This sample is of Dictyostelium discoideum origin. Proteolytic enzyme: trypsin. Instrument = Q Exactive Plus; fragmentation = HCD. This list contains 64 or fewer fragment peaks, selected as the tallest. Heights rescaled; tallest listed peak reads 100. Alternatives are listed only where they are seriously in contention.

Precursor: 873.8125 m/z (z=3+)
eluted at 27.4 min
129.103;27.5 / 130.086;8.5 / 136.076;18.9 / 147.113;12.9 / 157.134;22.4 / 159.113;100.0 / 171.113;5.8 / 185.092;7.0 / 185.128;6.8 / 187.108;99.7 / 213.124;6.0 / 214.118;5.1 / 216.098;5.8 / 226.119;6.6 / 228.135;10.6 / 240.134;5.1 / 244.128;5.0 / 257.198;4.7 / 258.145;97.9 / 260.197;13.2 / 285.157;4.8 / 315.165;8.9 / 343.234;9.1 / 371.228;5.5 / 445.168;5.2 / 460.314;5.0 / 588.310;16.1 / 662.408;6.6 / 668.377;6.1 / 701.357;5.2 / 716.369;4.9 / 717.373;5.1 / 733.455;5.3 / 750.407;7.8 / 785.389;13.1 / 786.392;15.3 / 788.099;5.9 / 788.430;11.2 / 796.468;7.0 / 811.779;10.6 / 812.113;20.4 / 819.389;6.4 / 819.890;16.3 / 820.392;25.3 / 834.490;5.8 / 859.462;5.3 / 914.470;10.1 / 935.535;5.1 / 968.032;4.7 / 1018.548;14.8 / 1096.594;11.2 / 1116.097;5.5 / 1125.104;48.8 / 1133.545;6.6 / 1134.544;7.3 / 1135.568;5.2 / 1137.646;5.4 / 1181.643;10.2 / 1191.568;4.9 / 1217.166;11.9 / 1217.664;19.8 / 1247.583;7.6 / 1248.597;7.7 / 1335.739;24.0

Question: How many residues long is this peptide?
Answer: The peptide is 26 residues long.

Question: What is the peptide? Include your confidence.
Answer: SVAIGGVTNNDKKPTTTTTATTSILK, probability 99%

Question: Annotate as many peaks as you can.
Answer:
y(1)+ 147.113
y(2)+ 260.197
y(4)+ 460.314
y(6)+ 662.408
y(8)+ 834.490
y(9)+ 935.535
y(11)+ 1137.646
y(13)+ 1335.739
y(13)++ 668.377
y(15)++ 796.468
y(18)++ 968.032
y(19)++ 1018.548
y(21)++ 1096.594
y(22)++ 1125.104
y(23)++ 1181.643
y(23)+++ 788.099
y(24)++ 1217.166
y(24)+++ 811.779
b(2)+ 187.108
b(3)+ 258.145
b(4)+ 371.228
y(1)-H2O+ 129.103
y(1)-NH3+ 130.086
y(22)-H2O++ 1116.097
b(3)-H2O+ 240.134
a(2)+ 159.113
a(4)+ 343.234
internal-AI-CO 157.134
internal-VA 171.113
internal-AI 185.128
internal-GGV 214.118
internal-TN 216.098
internal-IGG 228.135
internal-DK 244.128
internal-KK 257.198
internal-VTN 315.165
internal-TNND 445.168
y(23)+++ iso1 788.430
y(24)+++ iso1 812.113
y(24)++ iso1 1217.664